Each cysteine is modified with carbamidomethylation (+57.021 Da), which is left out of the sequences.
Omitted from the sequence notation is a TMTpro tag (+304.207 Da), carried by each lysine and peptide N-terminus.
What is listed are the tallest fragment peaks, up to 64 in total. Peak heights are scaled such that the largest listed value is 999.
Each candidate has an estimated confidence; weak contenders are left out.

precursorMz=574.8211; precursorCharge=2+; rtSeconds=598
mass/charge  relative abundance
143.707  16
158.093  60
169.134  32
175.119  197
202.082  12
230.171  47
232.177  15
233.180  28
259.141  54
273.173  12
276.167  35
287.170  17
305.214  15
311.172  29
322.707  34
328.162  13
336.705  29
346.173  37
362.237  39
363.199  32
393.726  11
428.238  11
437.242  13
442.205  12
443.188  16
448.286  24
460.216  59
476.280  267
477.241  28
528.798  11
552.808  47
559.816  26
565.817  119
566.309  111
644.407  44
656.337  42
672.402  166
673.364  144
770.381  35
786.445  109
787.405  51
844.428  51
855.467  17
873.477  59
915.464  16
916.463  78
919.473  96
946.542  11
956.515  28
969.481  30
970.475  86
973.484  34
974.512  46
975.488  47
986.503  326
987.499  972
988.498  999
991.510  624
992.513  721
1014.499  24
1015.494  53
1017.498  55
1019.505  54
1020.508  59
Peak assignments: 175.119 is y1 +R, 276.167 is y2 +T, 363.199 is y3 +S, 477.241 is y4 +N, 673.364 is y6 +PV, 787.405 is y7 +N, 362.237 is b1 +G, 476.280 is b2 +N, 672.402 is b4 +PV, 786.445 is b5 +N, 873.477 is b6 +S, 158.093 is y1-NH3, 259.141 is y2-NH3, 346.173 is y3-NH3, 460.216 is y4-NH3, 656.337 is y6-NH3, 770.381 is y7-NH3, 855.467 is b6-H2O, 956.515 is b7-H2O, 448.286 is a2, 644.407 is a4, 565.817 is prec-H2O++, 566.309 is prec-NH3++, 311.172 is NPV internal, 305.214 is cleaved tag
Interpretation: GNPVNSTR [very strong, 99%]
Theoretical neutral mass: 1147.6270 Da; Precursor error: +0.5 ppm; Explained intensity: 27%; Bond coverage: 6 of 7; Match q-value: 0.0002; Protein: G protein-regulated inducer of neurite outgrowth 1 (Gprin1, Q3UNH4); Residues: 543-550; Protein's organism: Mus musculus; Order not fixed by the main ion series: P3-V4

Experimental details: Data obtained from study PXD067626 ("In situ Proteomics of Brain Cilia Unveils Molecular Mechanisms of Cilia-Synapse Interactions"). The sample is from Mus musculus. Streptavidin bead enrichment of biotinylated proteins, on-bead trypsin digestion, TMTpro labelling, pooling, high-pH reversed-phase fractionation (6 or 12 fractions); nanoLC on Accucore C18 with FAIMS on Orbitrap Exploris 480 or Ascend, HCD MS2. The sample: extract: streptavidin-enriched biotinylated proteins; fraction: fraction 5. Digestion of the proteins employed trypsin. The technique used to fragment the peptides was HCD.